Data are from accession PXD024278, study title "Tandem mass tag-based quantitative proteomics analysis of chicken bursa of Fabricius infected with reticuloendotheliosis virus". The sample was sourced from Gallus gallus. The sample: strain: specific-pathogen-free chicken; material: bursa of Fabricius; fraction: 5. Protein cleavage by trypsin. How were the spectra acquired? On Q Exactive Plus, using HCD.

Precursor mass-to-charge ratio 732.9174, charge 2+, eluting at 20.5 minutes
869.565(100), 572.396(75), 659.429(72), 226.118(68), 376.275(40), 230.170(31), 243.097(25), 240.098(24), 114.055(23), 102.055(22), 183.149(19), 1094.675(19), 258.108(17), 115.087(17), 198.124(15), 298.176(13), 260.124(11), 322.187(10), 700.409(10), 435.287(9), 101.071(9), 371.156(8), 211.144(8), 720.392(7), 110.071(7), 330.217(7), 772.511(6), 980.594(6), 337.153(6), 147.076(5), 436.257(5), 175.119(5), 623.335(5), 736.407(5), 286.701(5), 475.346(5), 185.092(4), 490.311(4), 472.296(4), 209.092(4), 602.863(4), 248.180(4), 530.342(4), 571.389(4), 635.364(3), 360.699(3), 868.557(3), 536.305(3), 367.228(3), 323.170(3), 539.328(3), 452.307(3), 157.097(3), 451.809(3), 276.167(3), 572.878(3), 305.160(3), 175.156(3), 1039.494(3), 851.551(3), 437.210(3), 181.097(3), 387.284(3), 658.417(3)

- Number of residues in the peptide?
  It contains 11 residues.

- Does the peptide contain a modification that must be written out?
  Yes, the peptide bears acetylation on the N-terminus and a TMT 6/10/11-plex tag on K11.

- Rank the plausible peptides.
  [+42.0106]-AEQPQPISPVK[+229.1629], 0.99

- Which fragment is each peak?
  101.071: immonium Q
102.055: immonium E
114.055: b(1)
157.097: internal-SP-CO
183.149: internal-PI-CO
185.092: internal-SP
198.124: internal-QP-CO
211.144: internal-PI
226.118: internal-QP
230.170: cleaved tag
240.098: internal-EQ-H2O
243.097: b(2)
258.108: internal-EQ
298.176: internal-PIS
323.170: internal-PQP
371.156: b(3)
376.275: y(1)
435.287: y(6)++
436.257: internal-PQPI
475.346: y(2)
490.311: y(7)-H2O++
539.328: y(8)-NH3++
572.396: y(3)
602.863: y(9)-H2O++
659.429: y(4)
772.511: y(5)
851.551: y(6)-H2O
869.565: y(6)
980.594: y(7)-NH3
1094.675: y(8)

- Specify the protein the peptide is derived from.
  Mitochondrial carnitine/acylcarnitine carrier protein (SLC25A20, A0A8V0ZFV5), residues 2 to 12.

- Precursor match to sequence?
  The calculated m/z equals 732.9166; accordingly, the error equals +1.1 ppm.

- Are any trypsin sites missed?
  It has none.

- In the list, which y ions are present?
  y1, y2, y3, y4, y5, y6 and y8.